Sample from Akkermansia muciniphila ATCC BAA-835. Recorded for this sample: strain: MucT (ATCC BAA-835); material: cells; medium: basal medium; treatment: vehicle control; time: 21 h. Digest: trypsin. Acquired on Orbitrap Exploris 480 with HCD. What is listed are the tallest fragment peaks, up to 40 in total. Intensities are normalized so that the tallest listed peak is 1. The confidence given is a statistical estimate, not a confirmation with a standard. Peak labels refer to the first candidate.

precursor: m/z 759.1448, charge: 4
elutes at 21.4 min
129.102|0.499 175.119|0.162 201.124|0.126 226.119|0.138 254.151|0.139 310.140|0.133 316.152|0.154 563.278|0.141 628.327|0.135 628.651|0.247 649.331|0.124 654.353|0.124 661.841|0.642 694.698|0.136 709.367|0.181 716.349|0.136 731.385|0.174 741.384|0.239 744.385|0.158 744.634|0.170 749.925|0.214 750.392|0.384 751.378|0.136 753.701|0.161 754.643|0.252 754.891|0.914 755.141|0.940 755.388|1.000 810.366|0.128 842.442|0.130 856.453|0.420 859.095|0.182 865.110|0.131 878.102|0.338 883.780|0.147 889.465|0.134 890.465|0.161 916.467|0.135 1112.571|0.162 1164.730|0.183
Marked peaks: 175.119 -> y1 +R, 716.349 -> y6, 661.841 -> y11²⁺, 628.327 -> y16³⁺, 883.780 -> y24³⁺, 201.124 -> b2 +LS, 856.453 -> b17²⁺, 694.698 -> b20³⁺ +VRD, 254.151 -> b3-H2O, 754.643 -> precursor-H2O⁴⁺, 754.891 -> precursor-NH3⁴⁺, 755.141 -> precursor-NH3⁴⁺ isotope, 755.388 -> precursor-NH3⁴⁺ 2nd isotope
Putative peptide: LSALGPGGLNRDRAGFEVRDVHPSHYGR [0.90]
Modified residues: none; Formula: C131H205N45O39; Theoretical neutral mass: 3032.5441 Da; Error: +2.0 ppm; Intensity explained: 50%; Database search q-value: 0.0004; Protein match: DNA-directed RNA polymerase subunit beta (rpoB, B2UQY2); Residues: 464-491; Taxon: Akkermansia muciniphila; Neutral mass: 3032.550 Da; Order not fixed by the main ion series: L1-S2, A3-L4, G5-D12, R13-E17, V18-D20, V21-H22, P23-G27